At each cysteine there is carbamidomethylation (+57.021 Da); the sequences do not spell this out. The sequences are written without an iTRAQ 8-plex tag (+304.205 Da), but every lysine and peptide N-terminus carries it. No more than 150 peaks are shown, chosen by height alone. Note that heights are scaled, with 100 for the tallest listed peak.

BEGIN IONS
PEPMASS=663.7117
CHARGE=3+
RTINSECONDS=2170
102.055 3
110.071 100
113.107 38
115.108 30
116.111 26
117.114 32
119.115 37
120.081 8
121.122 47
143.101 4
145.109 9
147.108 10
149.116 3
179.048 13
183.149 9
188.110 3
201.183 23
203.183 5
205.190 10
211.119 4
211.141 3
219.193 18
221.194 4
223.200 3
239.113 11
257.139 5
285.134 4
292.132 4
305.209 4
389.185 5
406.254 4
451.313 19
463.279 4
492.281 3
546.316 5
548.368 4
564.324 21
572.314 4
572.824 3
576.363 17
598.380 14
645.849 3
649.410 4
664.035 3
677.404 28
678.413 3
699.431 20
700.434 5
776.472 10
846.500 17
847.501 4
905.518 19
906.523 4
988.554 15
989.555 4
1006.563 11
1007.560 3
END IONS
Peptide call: TTGIVETHFTFK (99%)
Mods: only the fixed ones; Formula: C78[13C]14H145N21[15N]2O25; Calculated monoisotopic mass: 1988.1192 Da; Error: -3.0 ppm; Share of listed intensity explained: 77%; Cleavages seen: 10 of 11; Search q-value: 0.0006; Neutral mass: 1988.113 Da; Stretches of unproven order: T2-G3
Fragment ions: [(451.313, "y1+"), (598.380, "y2+"), (699.431, "y3+"), (846.500, "y4+"), (492.281, "y5++"), (406.254, "b1+"), (564.324, "b3+"), (677.404, "b4+"), (776.472, "b5+"), (905.518, "b6+"), (1006.563, "b7+"), (572.314, "b8++"), (645.849, "b9++"), (546.316, "b3-H2O+"), (988.554, "b7-H2O+"), (649.410, "a4+"), (211.119, "TH-CO internal"), (239.113, "TH internal"), (257.139, "HF-CO internal"), (285.134, "HF internal"), (102.055, "imm E"), (110.071, "imm H"), (305.209, "cleaved tag"), (113.107, "tag reporter"), (115.108, "tag reporter"), (116.111, "tag reporter"), (117.114, "tag reporter"), (119.115, "tag reporter"), (121.122, "tag reporter"), (678.413, "b4+ 13C"), (700.434, "y3+ 13C"), (847.501, "y4+ 13C"), (906.523, "b6+ 13C"), (989.555, "b7-H2O+ 13C"), (1007.560, "b7+ 13C")]

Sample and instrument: Protease used: trypsin. For these measurements the instrument was Q Exactive.